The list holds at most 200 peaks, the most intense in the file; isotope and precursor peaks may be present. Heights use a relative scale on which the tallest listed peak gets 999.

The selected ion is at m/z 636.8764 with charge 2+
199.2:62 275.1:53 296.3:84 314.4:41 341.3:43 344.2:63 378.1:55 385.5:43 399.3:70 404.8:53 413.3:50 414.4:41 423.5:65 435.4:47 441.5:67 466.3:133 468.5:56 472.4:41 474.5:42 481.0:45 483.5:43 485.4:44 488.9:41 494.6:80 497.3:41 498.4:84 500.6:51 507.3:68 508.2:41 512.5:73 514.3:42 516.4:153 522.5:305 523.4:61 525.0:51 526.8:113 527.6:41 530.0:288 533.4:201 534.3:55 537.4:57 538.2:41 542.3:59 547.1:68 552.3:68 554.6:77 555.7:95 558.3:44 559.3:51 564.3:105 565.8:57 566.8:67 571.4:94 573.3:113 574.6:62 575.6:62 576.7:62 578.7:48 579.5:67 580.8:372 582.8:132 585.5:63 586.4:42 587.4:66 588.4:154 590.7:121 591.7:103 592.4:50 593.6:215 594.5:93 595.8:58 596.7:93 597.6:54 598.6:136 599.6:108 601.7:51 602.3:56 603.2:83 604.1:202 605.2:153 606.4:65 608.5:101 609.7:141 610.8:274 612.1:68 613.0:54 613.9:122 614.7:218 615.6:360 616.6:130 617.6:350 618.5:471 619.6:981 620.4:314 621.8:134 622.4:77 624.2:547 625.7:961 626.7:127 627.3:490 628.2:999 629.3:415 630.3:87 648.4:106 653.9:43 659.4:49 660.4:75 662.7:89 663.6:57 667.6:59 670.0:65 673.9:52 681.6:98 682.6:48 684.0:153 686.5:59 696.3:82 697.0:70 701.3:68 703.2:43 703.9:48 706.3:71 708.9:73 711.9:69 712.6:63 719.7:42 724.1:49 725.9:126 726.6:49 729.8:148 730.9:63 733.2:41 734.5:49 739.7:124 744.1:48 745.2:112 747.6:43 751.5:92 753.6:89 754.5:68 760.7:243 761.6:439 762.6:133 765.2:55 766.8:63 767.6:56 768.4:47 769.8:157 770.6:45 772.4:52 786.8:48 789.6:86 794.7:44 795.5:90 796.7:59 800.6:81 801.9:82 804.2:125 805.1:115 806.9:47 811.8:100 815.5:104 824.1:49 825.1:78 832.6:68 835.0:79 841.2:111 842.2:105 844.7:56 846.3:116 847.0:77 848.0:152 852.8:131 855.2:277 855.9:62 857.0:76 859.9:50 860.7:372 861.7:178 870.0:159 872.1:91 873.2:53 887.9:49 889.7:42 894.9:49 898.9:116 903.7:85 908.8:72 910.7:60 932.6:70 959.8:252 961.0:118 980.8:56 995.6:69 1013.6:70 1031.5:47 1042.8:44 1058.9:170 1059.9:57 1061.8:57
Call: ITVVVIDEEKK
Posterior probability: 99%
Could also be: -
Chemical formula: C57H101N13O19
Calculated monoisotopic mass: 1271.7337 Da
Mass error: +3.6 ppm
Explained intensity: 20%
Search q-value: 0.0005
Measured neutral mass: 1271.738 Da
Stretches of unproven order: E8-K11
Annotation: b3-H2O at 296.3; b3 at 314.4; b5-H2O at 494.6; b5 at 512.5; y4 at 533.4; y4+i at 534.3; y10^2 at 580.8; b6 at 625.7; b6+i at 626.7; p-H2O^2 at 628.2; y5 at 648.4; y6 at 761.6; y6+i at 762.6; y7 at 860.7; y7+i at 861.7; y8 at 959.8; y9 at 1058.9; y9+i at 1059.9

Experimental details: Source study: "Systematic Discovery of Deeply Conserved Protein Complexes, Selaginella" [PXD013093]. The sample originates from Selaginella moellendorffii. Sample details: run type: fraction series; material: green tissue; extract: native protein extract, size exclusion chromatography; fraction: SEC fraction 06. The peptides result from digestion with trypsin. Recorded on Orbitrap Fusion Lumos. The fragment scans are low resolution (about ±0.5 m/z).